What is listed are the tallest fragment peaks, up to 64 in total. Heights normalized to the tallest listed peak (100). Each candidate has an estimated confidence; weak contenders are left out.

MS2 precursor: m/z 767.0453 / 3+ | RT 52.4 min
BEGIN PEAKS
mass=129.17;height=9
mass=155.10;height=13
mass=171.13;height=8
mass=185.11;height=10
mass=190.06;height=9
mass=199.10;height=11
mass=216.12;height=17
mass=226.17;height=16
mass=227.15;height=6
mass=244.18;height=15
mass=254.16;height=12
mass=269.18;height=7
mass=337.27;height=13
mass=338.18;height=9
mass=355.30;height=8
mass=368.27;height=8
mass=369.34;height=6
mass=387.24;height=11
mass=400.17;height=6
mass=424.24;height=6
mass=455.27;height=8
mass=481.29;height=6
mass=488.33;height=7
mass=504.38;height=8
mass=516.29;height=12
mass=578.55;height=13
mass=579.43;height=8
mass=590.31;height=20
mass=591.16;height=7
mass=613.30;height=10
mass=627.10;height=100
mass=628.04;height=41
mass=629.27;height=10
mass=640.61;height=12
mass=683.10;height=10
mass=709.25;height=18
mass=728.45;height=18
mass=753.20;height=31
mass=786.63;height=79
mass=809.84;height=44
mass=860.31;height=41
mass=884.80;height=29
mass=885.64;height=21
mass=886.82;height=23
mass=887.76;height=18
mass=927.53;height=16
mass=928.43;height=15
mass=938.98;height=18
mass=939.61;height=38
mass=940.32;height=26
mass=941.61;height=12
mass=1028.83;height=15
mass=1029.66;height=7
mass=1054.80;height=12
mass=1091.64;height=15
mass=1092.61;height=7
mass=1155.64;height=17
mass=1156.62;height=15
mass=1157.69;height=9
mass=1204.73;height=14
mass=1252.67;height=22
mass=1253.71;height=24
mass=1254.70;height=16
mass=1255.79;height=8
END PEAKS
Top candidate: NESSYFPGNVLTSTAVKDQNK (confidence 0.90)
Modifications: none
Error: +0.6 ppm
Cleavages seen: 7 of 20
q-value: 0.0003
Taxon: Homo sapiens
Residues the ladder does not order: N1-E2, P7-V10, T12-K17, D18-K21
Explained peaks:
BEGIN PEAKS
mass=129.17;height=9 y1-H2O
mass=155.10;height=13 none
mass=171.13;height=8 none
mass=185.11;height=10 none
mass=190.06;height=9 none
mass=199.10;height=11 none
mass=216.12;height=17 a2
mass=226.17;height=16 b2-H2O
mass=227.15;height=6 none
mass=244.18;height=15 b2
mass=254.16;height=12 none
mass=269.18;height=7 none
mass=337.27;height=13 none
mass=338.18;height=9 none
mass=355.30;height=8 none
mass=368.27;height=8 none
mass=369.34;height=6 none
mass=387.24;height=11 none
mass=400.17;height=6 b4-H2O
mass=424.24;height=6 none
mass=455.27;height=8 none
mass=481.29;height=6 none
mass=488.33;height=7 none
mass=504.38;height=8 y4
mass=516.29;height=12 none
mass=578.55;height=13 none
mass=579.43;height=8 none
mass=590.31;height=20 none
mass=591.16;height=7 none
mass=613.30;height=10 none
mass=627.10;height=100 none
mass=628.04;height=41 none
mass=629.27;height=10 none
mass=640.61;height=12 none
mass=683.10;height=10 none
mass=709.25;height=18 none
mass=728.45;height=18 b6
mass=753.20;height=31 none
mass=786.63;height=79 y15++
mass=809.84;height=44 none
mass=860.31;height=41 y16++
mass=884.80;height=29 none
mass=885.64;height=21 none
mass=886.82;height=23 none
mass=887.76;height=18 none
mass=927.53;height=16 none
mass=928.43;height=15 none
mass=938.98;height=18 none
mass=939.61;height=38 none
mass=940.32;height=26 none
mass=941.61;height=12 y17++
mass=1028.83;height=15 y19++
mass=1029.66;height=7 none
mass=1054.80;height=12 none
mass=1091.64;height=15 y10
mass=1092.61;height=7 y10 isotope
mass=1155.64;height=17 none
mass=1156.62;height=15 none
mass=1157.69;height=9 none
mass=1204.73;height=14 y11
mass=1252.67;height=22 none
mass=1253.71;height=24 none
mass=1254.70;height=16 none
mass=1255.79;height=8 none
END PEAKS

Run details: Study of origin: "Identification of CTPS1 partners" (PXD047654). The sample material stems from Homo sapiens. The study asks which proteins associate with the CTP synthetase CTPS1. GFP-tagged CTPS1 or GFP alone was stably expressed in CTPS1-knockout HEK293T cells and pulled down with anti-GFP beads for interactor identification by LC-MS/MS, with four independent samples per bait. Experimental condition: strain: HEK293T; material: cells; extract: GFP-Trap immunoprecipitate, on-bead tryptic digest. Cleaved with trypsin. Instrument used: Orbitrap Fusion. Fragmentation used: HCD. MS2 resolution: low (0.5 m/z tolerance).